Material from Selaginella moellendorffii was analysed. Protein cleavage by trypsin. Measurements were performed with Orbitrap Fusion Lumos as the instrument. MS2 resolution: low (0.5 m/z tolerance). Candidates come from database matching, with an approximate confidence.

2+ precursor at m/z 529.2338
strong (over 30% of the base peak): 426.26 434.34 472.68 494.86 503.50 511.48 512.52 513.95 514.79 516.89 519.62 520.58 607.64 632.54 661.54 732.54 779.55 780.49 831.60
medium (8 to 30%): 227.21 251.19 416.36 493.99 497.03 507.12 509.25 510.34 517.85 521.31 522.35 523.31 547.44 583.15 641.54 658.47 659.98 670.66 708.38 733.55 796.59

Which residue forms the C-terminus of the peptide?
The residue is arginine (R).

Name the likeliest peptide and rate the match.
DYFEDVNR [confident, 98%]

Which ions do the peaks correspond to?
503.50 (y4), 632.54 (y5), 779.55 (y6), 426.26 (b3), 251.19 (a2), 520.58 (prec-H2O 2+), 780.49 (y6 isotope)